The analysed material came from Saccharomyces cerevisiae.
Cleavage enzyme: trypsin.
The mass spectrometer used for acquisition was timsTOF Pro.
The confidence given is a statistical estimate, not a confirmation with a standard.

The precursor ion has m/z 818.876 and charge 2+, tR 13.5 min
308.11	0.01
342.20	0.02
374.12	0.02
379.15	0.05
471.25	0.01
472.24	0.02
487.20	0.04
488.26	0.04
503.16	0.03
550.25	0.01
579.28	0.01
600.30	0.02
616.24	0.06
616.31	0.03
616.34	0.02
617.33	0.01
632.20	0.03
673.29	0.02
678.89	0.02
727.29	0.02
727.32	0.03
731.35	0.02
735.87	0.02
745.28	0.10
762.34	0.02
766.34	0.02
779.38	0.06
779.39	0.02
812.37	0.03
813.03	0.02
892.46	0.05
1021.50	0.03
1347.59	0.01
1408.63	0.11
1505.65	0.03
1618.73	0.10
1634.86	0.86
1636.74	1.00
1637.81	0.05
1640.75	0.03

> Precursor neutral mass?
1635.737 Da, from (m/z − 1.00728) × 2.

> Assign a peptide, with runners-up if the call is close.
IDEEEEIYQFHGK
Probability correct: 99%

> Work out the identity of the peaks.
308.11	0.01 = ?
342.20	0.02 = ?
374.12	0.02 = ?
379.15	0.05 = ?
471.25	0.01 = ?
472.24	0.02 = ?
487.20	0.04 = b4
488.26	0.04 = y4
503.16	0.03 = ?
550.25	0.01 = ?
579.28	0.01 = ?
600.30	0.02 = ?
616.24	0.06 = b5
616.31	0.03 = y5
616.34	0.02 = ?
617.33	0.01 = ?
632.20	0.03 = ?
673.29	0.02 = ?
678.89	0.02 = ?
727.29	0.02 = b6-H2O
727.32	0.03 = ?
731.35	0.02 = ?
735.87	0.02 = ?
745.28	0.10 = b6
762.34	0.02 = y12 2+
766.34	0.02 = ?
779.38	0.06 = ?
779.39	0.02 = y6
812.37	0.03 = ?
813.03	0.02 = ?
892.46	0.05 = y7
1021.50	0.03 = y8
1347.59	0.01 = ?
1408.63	0.11 = y11
1505.65	0.03 = y12-H2O
1618.73	0.10 = ?
1634.86	0.86 = ?
1636.74	1.00 = precursor
1637.81	0.05 = ?
1640.75	0.03 = ?

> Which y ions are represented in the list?
y4, y5, y6, y7, y8, y11 and y12.

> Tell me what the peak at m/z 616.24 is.
The ion observed at m/z 616.24 is b5. It represents the first 5 residues (IDEEE), charge 1+.

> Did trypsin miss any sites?
There are none.